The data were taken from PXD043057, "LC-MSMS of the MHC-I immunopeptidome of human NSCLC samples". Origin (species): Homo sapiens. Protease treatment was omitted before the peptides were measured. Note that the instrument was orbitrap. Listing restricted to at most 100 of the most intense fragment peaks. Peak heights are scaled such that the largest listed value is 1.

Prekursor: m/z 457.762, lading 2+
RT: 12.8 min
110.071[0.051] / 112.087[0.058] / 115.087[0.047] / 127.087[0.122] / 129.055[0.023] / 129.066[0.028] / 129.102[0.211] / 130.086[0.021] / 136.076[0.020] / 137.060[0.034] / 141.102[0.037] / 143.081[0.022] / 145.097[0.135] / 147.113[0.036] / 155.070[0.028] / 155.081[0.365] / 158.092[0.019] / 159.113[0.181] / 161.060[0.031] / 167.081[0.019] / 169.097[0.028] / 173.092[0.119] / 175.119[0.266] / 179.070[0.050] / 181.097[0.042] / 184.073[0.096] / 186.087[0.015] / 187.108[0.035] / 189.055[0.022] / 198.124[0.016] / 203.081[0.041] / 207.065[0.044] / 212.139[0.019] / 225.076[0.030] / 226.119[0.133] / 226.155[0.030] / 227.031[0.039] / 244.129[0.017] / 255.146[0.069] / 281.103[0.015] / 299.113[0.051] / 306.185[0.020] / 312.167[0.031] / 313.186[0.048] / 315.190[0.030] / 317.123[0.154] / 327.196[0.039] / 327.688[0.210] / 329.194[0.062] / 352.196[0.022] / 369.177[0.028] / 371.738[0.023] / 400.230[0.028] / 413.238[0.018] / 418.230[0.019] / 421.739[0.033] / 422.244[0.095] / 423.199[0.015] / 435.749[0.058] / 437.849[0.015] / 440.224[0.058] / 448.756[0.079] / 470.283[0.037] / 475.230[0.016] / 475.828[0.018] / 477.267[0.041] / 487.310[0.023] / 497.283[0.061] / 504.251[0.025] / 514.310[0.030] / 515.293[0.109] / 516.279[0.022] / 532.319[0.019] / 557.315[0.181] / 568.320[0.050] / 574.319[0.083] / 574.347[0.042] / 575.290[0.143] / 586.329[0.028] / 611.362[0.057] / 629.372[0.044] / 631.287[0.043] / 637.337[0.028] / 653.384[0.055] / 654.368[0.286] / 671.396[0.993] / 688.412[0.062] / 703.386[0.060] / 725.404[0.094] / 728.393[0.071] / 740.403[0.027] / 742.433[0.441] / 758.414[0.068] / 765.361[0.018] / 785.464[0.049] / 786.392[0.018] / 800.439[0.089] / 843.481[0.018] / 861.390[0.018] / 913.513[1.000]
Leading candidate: ATAPSGVRR
Certainty: confident
Explained intensity: 48%
Protein: Tubulinyl-Tyr carboxypeptidase 1 (VASH1, Q7L8A9)
Location: 22-30
Order taken from the database: G6-R8
Labelled peaks:
112.087: immonium R-17
141.102: internal AP-28
145.097: a2
155.081: b2-18
158.092: y1-17
169.097: internal AP
173.092: b2
175.119: y1
226.119: b3-18
244.129: b3
327.196: y6-18(2+)
327.688: y6-17(2+)
400.230: internal SGVR
413.238: y8-18(2+)
422.244: y8(2+)
448.756: parent-18(2+)
470.283: y4-17
487.310: y4
497.283: internal PSGVR
557.315: y5-17
574.347: y5
653.384: y6-18
654.368: y6-17
671.396: y6
725.404: y7-17
740.403: b8
742.433: y7
843.481: y8